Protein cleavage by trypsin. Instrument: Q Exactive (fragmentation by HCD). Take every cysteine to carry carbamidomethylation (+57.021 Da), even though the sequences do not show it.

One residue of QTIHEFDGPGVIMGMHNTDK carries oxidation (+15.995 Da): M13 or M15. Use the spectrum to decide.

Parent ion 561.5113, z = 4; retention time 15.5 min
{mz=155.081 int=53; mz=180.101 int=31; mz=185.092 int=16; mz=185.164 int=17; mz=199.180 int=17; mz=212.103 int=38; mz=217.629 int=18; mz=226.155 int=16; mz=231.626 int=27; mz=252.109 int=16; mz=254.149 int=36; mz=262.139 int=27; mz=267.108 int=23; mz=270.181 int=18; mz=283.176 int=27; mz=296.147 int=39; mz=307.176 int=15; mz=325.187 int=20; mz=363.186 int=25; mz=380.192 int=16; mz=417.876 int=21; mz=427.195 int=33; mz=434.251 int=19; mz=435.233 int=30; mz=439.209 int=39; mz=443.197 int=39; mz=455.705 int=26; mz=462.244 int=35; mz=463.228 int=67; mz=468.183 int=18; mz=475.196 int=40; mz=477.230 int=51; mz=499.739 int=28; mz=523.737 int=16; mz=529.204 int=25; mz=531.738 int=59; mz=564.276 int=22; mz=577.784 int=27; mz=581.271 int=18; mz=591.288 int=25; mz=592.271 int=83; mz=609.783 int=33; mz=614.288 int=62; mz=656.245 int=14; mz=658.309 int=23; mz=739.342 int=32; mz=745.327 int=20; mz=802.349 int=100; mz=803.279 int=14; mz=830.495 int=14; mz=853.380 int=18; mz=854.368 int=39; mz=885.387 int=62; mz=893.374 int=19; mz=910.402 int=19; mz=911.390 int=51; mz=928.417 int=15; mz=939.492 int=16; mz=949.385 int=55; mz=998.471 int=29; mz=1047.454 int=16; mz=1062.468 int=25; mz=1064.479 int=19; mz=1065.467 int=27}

y6 at 745.327 and y7 at 802.349 will fit M13 but will not fit M15. Localized to M13: QTIHEFDGPGVIM[+15.9949]GMHNTDK.

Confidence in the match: confident, 99%
Fragment matches: 262.14 is y2, 363.19 is y3, 477.23 is y4, 614.29 is y5, 745.33 is y6, 802.35 is y7, 949.39 is y8, 475.20 is y8++, 1062.47 is y9, 531.74 is y9++, 581.27 is y10++, 609.78 is y11++, 658.31 is y12++, 439.21 is y12+++, 928.42 is b8, 591.29 is b11++, 885.39 is y8-CH4SO, 443.20 is y8-CH4SO++, 998.47 is y9-CH4SO, 499.74 is y9-CH4SO++, 577.78 is y11-CH4SO++, 212.10 is b2-H2O, 325.19 is b3-H2O, 462.24 is b4-H2O, 463.23 is b4-NH3, 231.63 is b4-H2O++, 592.27 is b5-NH3, 296.15 is b5-H2O++, 739.34 is b6-NH3, 853.38 is b7-H2O, 854.37 is b7-NH3, 427.20 is b7-H2O++, 910.40 is b8-H2O, 911.39 is b8-NH3, 455.71 is b8-H2O++, 1064.48 is b10-H2O, 1065.47 is b10-NH3, 155.08 is internal-GP, 252.11 is internal-HN, 254.15 is internal-PGV, 267.11 is internal-HE, 270.18 is internal-GVI, 380.19 is internal-IHE, 468.18 is internal-HNTD, 529.20 is internal-HEFD